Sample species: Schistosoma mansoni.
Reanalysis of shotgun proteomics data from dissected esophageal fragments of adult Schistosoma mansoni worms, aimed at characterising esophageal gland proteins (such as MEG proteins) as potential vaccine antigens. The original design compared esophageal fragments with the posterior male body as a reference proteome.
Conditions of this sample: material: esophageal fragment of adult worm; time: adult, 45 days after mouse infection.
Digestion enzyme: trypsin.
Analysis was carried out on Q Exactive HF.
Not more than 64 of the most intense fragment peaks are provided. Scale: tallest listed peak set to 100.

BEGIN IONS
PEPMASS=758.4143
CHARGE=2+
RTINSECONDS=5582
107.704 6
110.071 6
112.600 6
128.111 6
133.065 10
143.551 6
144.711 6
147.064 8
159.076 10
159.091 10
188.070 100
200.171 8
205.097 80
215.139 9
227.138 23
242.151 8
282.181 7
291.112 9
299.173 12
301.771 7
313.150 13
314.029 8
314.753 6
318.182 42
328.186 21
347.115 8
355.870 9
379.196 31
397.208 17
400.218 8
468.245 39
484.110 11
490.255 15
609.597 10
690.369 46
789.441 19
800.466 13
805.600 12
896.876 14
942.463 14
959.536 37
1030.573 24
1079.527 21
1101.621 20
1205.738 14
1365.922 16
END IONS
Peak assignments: 490.255 y4; 690.369 y6 +SL; 789.441 y7 +V; 959.536 y9 +GL; 1030.573 y10 +A; 1101.621 y11 +A; 227.138 b2 +[Acetyl]-AL; 328.186 b3 +T; 397.208 b4-H2O; 468.245 b5-H2O; 242.151 int. AGL
Peptide call: [Acetyl]-ALTSAAGLVSLLDDK - near certain
PTMs: acetylation on the N-terminus | Formula: C66H114N16O24 | From protein: 26S proteasome non-ATPase regulatory subunit 1 (A0A5K4FCI3) | Residues: 2-16 | Taxon: Schistosoma mansoni | Neutral mass: 1514.814 Da | Residues whose order the peaks leave open: A1-L2, G7-L8, S10-L11, L12-K15